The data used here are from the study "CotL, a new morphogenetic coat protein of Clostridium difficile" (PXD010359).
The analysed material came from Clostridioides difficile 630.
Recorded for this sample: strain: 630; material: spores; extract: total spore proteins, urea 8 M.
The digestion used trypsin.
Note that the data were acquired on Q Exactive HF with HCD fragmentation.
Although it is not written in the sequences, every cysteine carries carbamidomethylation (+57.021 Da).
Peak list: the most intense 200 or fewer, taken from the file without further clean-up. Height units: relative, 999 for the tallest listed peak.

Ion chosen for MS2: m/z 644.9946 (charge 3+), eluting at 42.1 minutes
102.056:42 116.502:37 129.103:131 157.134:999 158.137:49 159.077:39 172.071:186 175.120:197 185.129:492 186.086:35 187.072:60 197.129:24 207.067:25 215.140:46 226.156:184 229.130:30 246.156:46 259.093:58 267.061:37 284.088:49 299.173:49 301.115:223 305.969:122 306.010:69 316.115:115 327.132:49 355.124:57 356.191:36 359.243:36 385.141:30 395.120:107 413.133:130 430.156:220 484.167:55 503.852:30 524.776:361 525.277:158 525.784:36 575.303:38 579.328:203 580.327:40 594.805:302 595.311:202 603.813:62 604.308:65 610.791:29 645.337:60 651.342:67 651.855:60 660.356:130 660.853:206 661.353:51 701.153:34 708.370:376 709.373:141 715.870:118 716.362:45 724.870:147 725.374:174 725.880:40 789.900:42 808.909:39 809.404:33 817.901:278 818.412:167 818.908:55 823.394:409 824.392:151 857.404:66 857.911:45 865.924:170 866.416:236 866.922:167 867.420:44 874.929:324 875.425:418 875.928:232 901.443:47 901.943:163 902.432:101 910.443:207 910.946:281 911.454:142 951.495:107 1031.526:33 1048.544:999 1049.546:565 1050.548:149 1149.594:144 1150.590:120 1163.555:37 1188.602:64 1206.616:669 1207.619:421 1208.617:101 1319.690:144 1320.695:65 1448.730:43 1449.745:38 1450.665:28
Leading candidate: LANGEEIGTPKDEGYIAR
Assignment confidence: high
Competing matches: none
Precursor error: +1.6 ppm | Intensity explained: 88% | Bond coverage: 16 of 17 | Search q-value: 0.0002 | Organism: Clostridioides difficile | Measured neutral mass: 1931.962 Da | Residues the ladder does not order: G14-Y15
Peak labels:
- 1048.544: y9
- 157.134: a2
- 1206.616: y11
- 1049.546: y9 13C
- 185.129: b2
- 1207.619: y11 13C
- 875.425: y16 2+ 13C
- 823.394: y7
- 708.370: y6
- 524.776: y9 2+
- 874.929: y16 2+
- 594.805: y11-H2O 2+
- 910.946: y17 2+ 13C
- 817.901: y15 2+
- 866.416: y16-NH3 2+
- 875.928: y16 2+ 13C2
- 301.115: int. NGE
- 430.156: int. NGEE
- 910.443: y17 2+
- 660.853: y12 2+ 13C
- 579.328: y5
- 595.311: y11-H2O 2+ 13C
- 175.120: y1
- 172.071: int. NG
- 226.156: int. PK
- 725.374: y13 2+ 13C
- 865.924: y16-H2O 2+
- 866.922: y16-NH3 2+ 13C
- 901.943: y17-NH3 2+
- 525.277: y9 2+ 13C
- 824.392: y7 13C
- 1050.548: y9 13C2
- 724.870: y13 2+
- 1149.594: y10
- 1319.690: y12
- 911.454: y17 2+ 13C2
- 709.373: y6 13C
- 660.356: y12 2+
- 1150.590: y10 13C
- 715.870: y13-H2O 2+
- 316.115: int. GEE
- 951.495: y8
- 1208.617: y11 13C2
- 651.342: y12-H2O 2+
- 1320.695: y12 13C
- 604.308: b12-H2O 2+
- 1188.602: y11-H2O
- 603.813: y11 2+
- 187.072: int. GE
- 259.093: int. EE
- 661.353: y12 2+ 13C2
- 158.137: a2 13C
- 299.173: b3
- 901.443: y17-H2O 2+
- 246.156: y2
- 716.362: y13-NH3 2+
- 867.420: y16-NH3 2+ 13C2
- 1448.730: y13
- 102.056: E immonium
- 725.880: y13 2+ 13C2
- 580.327: y5 13C
- 159.077: int. GT
- 808.909: y15-H2O 2+
- 1449.745: y13 13C
- 575.303: y10 2+
- 359.243: y3
- 356.191: b4
- 186.086: int. AN
- 809.404: y15-H2O 2+ 13C
- 1031.526: y9-NH3
- 229.130: y2-NH3